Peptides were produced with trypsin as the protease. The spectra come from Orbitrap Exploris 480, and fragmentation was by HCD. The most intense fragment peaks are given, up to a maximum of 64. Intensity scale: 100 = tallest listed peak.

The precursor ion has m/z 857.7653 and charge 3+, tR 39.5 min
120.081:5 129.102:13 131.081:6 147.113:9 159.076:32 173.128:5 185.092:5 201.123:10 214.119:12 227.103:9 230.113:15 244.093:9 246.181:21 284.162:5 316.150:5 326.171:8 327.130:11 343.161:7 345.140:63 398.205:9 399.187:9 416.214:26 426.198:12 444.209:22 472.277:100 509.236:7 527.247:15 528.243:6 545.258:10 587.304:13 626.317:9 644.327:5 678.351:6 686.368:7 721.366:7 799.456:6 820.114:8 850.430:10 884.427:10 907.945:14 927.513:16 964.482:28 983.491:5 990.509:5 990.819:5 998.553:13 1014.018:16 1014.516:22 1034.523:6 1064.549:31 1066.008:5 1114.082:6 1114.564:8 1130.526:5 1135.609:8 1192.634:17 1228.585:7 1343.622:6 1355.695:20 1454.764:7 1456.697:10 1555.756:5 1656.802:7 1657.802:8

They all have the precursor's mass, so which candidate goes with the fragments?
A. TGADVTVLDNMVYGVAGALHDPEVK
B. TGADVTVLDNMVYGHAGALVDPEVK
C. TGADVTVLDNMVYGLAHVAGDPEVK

Answer: B, TGADVTVLDNMVYGHAGALVDPEVK. Matched ions (b and y): 21 for A, 25 for B and 21 for C.

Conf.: 0.99
Annotation: 147.113 is y1; 246.181 is y2; 472.277 is y4; 587.304 is y5; 686.368 is y6; 799.456 is y7; 927.513 is y9; 998.553 is y10; 1135.609 is y11; 1192.634 is y12; 1355.695 is y13; 678.351 is y13++; 1454.764 is y14; 850.430 is y16++; 907.945 is y17++; 964.482 is y18++; 1014.018 is y19++; 1064.549 is y20++; 1114.082 is y21++; 159.076 is b2; 230.113 is b3; 345.140 is b4; 444.209 is b5; 545.258 is b6; 644.327 is b7; 129.102 is y1-H2O; 327.130 is b4-H2O; 426.198 is b5-H2O; 527.247 is b6-H2O; 626.317 is b7-H2O; 131.081 is a2; 416.214 is a5; 173.128 is internal VT-CO; 201.123 is internal VT; 227.103 is internal PE; 244.093 is internal GAD; 316.150 is internal DVT; 326.171 is internal PEV; 343.161 is internal LDN; 1014.516 is y19++ isotope